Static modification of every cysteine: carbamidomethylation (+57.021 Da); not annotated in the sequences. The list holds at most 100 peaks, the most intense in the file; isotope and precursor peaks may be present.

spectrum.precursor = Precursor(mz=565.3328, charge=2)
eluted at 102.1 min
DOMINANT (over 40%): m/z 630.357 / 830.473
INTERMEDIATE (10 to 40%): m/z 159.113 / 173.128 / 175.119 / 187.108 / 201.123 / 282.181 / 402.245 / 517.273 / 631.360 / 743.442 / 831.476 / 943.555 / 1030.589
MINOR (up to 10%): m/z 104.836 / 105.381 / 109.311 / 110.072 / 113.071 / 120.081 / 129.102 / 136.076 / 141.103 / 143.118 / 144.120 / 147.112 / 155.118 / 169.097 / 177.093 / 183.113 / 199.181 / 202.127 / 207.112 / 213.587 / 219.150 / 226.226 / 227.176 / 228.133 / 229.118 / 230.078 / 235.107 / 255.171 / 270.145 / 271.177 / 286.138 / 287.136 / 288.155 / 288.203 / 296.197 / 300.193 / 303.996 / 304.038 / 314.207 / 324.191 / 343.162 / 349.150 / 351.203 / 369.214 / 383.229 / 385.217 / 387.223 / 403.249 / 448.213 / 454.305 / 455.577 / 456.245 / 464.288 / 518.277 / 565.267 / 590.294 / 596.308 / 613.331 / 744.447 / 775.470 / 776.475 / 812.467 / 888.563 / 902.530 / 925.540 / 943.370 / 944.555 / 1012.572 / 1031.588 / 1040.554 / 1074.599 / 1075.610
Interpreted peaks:
175.119  y1
288.203  y2
402.245  y3
517.273  y4
630.357  y5
743.442  y6
830.473  y7
943.555  y8
1030.589  y9
187.108  b2
300.193  b3
387.223  b4
271.177  y2-NH3
385.217  y3-NH3
613.331  y5-NH3
812.467  y7-H2O
925.540  y8-H2O
1012.572  y9-H2O
169.097  b2-H2O
282.181  b3-H2O
369.214  b4-H2O
159.113  a2
173.128  internal SI-CO
183.113  internal SI-H2O
199.181  internal IL-CO
201.123  internal SI
227.176  internal IL
228.133  internal NI
229.118  internal LD
230.078  internal DN
270.145  internal SIS-H2O
288.155  internal SIS
296.197  internal ISI-H2O
314.207  internal ISI
343.162  internal LDN
456.245  internal ILDN
202.127  internal SI+i
403.249  y3+i
518.277  y4+i
631.360  y5+i
744.447  y6+i
831.476  y7+i
944.555  y8+i
1031.588  y9+i
Suggested sequence: VSISILDNIR (prob. 99%)
Mods: none; Chemical formula: C49H88N14O16; Calculated monoisotopic mass: 1128.6503 Da; Precursor mass error: +0.7 ppm; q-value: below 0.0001; From protein: Ribosome-recycling factor (frr, A0AAI8QH22); Protein positions: 32-41; Observed mass: 1128.651 Da; Order taken from the database: none

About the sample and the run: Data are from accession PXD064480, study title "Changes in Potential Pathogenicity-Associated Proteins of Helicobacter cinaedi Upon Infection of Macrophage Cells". Organism of origin: Helicobacter cinaedi CCUG 18818 = ATCC BAA-847. Bacterial cells lysed in SDS/urea, reduced with DTT, alkylated with iodoacetamide, trypsin digested, StageTip desalted; nanoLC on 50 cm C18 column, Q Exactive HF-X DDA top-15 HCD; Mascot and X! Tandem search. Digested with trypsin.